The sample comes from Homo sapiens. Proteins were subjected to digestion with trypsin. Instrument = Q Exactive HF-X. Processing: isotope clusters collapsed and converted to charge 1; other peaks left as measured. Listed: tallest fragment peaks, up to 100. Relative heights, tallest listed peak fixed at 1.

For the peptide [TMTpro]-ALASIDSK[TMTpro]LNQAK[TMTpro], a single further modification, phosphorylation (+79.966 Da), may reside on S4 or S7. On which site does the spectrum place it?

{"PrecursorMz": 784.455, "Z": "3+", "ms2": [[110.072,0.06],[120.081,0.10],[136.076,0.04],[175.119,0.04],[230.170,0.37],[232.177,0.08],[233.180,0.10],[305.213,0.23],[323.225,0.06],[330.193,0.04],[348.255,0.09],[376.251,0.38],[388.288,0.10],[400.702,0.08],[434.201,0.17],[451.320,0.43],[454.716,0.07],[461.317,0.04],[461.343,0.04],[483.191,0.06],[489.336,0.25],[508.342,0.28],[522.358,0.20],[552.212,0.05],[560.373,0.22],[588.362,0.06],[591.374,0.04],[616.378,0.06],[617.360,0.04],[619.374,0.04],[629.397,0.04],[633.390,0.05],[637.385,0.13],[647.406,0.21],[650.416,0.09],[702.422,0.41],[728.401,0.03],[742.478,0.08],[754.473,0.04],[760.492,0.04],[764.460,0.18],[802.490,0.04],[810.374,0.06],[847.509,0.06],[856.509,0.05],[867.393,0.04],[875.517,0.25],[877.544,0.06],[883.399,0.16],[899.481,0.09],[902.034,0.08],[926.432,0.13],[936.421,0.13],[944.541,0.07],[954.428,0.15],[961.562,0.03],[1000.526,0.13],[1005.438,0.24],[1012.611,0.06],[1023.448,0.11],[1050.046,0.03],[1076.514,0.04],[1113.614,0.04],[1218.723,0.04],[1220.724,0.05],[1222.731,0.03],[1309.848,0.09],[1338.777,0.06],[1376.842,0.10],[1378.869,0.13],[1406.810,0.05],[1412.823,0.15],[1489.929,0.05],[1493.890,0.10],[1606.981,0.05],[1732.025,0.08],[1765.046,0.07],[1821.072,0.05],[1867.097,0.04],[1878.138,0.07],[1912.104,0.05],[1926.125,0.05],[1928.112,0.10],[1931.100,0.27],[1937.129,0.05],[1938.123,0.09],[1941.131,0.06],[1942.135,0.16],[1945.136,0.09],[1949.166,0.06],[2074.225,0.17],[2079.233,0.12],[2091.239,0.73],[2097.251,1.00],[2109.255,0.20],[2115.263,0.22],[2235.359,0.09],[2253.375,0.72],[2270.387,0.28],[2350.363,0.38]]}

S7 is the site: [TMTpro]-ALASIDS[Phospho]K[TMTpro]LNQAK[TMTpro]. Checked against b4 at 647.406, b5 at 760.492 and b6 at 875.517: S7 fits, no fit for S4.

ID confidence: firm
Explained peaks: 451.320 (y1 +K[TMTpro]), 522.358 (y2 +A), 650.416 (y3 +Q), 764.460 (y4 +N), 877.544 (y5 +L), 1309.848 (y6 +K[TMTpro]), 376.251 (b1 +[TMTpro]-A), 489.336 (b2 +L), 560.373 (b3 +A), 647.406 (b4 +S), 760.492 (b5 +I), 875.517 (b6 +D), 633.390 (y3-NH3), 1378.869 (y7-H3PO4), 1493.890 (y8-H3PO4), 1606.981 (y9-H3PO4), 847.509 (y10-H3PO4^2+), 1765.046 (y11-H3PO4), 1878.138 (y12-H3PO4), 629.397 (b4-H2O), 742.478 (b5-H2O), 944.541 (b7-H3PO4), 1376.842 (b8-H3PO4), 1489.929 (b9-H3PO4), 802.490 (b10-H3PO4^2+), 1732.025 (b11-H3PO4), 902.034 (b12-H3PO4^2+), 348.255 (a1), 461.343 (a2), 305.213 (intact tag)